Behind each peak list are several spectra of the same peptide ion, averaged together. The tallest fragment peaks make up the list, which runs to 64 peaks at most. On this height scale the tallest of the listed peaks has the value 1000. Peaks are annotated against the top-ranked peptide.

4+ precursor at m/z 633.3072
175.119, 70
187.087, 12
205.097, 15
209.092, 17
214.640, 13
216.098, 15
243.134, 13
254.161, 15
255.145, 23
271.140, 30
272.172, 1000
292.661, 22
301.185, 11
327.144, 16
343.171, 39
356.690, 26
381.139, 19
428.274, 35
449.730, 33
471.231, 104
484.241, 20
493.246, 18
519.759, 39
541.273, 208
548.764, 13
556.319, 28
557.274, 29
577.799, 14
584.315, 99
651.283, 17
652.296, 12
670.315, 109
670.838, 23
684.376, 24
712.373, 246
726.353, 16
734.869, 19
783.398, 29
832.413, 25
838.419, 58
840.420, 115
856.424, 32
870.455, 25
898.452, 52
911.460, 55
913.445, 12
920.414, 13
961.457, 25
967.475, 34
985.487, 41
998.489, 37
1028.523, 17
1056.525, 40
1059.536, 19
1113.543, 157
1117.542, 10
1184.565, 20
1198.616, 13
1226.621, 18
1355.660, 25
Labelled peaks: y1 +R (175.119) | y2 +P (272.172) | y5 +PGD (541.273) | y5 2+ (271.140) | y6 +E (670.315) | y7 +I (783.398) | y8 +G (840.420) | y9 +A (911.460) | y10 +S (998.489) | y11 +W (1184.565) | y2-H2O (254.161) | y2-NH3 (255.145) | y6-NH3 2+ (327.144) | internal SAG (216.098) | internal IE (243.134) | internal RAD (343.171) | internal RADQ (471.231)
Best match: N(+0.98)N(+0.98)TFRRADQIQWSAGIEPGDPR
Estimated probability: 90%
Modifications: deamidation on N1 and deamidation on N2 | Elemental formula: C108H164N34O37 | Calculated monoisotopic mass: 2529.1997 Da | Bond coverage: 9 of 21 | From protein: Isocitrate lyase (aceA, P0A9G6) | Organism: Escherichia coli | Order not shown by the fragments: N1-Q11, P18-D20

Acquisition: Organism(s): Escherichia coli. Spectra were acquired by HCD fragmentation.